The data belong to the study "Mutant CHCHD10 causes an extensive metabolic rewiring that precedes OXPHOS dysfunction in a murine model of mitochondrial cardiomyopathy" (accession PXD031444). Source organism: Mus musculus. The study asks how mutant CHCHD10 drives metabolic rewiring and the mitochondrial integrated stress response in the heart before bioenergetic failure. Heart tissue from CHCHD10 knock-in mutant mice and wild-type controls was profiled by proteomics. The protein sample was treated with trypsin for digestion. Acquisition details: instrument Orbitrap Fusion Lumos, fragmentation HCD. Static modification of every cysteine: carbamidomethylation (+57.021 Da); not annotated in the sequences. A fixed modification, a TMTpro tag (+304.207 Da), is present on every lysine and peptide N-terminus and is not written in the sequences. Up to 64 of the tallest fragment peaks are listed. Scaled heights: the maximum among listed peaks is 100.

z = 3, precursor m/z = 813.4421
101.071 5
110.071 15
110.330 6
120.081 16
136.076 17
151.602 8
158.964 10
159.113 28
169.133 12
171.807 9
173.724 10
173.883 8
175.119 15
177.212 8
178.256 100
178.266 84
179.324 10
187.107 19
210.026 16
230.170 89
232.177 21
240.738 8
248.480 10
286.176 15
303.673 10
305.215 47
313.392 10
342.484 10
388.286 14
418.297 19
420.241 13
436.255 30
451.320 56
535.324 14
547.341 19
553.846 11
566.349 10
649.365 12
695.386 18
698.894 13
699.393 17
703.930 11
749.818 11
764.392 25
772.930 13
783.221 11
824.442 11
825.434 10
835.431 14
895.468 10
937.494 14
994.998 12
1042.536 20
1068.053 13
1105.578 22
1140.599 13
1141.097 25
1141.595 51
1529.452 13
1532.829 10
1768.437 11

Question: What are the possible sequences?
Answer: MVNDAEKFAEEDK
Reliability: 0.99

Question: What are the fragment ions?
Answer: immonium F = 120.081; whole tag = 305.215; b(1) = 436.255; y(1) = 451.320; b(2) = 535.324; y(2) = 566.349; b(3) = 649.365; y(3) = 695.386; b(7)^2+ = 698.894; b(7)^2+ iso1 = 699.393; b(4) = 764.392; y(4) = 824.442; b(5) = 835.431; y(5) = 895.468; y(6) = 1042.536

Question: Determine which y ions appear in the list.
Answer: y1, y2, y3, y4, y5 and y6.

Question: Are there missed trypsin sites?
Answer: The count is 1, after K7.